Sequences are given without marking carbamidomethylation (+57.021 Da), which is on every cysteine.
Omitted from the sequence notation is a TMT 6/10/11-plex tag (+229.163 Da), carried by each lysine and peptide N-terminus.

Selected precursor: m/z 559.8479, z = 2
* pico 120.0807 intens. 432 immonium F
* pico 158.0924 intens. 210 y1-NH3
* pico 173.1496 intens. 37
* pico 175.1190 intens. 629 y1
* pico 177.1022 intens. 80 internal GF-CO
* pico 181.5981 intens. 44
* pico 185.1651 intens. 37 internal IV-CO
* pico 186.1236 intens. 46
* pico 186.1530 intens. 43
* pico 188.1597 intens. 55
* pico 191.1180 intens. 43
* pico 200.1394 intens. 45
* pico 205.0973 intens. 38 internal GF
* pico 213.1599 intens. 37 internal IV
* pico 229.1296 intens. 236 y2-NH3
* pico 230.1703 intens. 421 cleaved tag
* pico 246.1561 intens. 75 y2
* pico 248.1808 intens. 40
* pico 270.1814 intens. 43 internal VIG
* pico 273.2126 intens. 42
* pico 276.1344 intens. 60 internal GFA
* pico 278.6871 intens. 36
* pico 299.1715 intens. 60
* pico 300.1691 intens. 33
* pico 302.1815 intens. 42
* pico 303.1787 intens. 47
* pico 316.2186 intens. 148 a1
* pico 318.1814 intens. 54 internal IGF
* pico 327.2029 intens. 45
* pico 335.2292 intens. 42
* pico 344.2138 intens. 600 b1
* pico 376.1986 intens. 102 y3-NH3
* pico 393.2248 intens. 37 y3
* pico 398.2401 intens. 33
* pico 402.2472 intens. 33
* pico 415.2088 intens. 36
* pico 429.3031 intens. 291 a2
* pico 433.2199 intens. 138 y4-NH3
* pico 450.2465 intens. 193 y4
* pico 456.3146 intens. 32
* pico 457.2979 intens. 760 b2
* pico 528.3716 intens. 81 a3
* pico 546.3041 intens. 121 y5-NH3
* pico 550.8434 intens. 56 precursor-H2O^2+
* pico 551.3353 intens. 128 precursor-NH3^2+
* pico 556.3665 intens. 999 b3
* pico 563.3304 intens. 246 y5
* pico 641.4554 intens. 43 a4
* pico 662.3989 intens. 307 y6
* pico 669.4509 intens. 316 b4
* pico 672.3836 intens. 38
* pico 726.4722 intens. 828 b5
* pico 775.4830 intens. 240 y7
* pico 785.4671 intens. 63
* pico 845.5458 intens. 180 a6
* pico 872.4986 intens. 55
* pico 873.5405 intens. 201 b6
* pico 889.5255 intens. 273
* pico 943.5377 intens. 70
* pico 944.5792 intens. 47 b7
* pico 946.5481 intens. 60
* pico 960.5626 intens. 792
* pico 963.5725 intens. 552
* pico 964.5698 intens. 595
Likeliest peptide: NIVIGFAR
Probability correct: 99%
Formula: C49[13C]4H88N13[15N]O12
Monoisotopic mass: 1117.6811 Da
Precursor mass error: +0.2 ppm
Intensity explained: 72%
Backbone bonds with an ion: 7 of 7
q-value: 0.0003
Measured neutral mass: 1117.681 Da

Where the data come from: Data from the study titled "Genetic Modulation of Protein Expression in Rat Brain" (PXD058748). The biological material was derived from Rattus norvegicus. Recorded for this sample: material: whole brain. Proteolytic enzyme: trypsin. Precursors were fragmented using HCD; instrument: Orbitrap Fusion.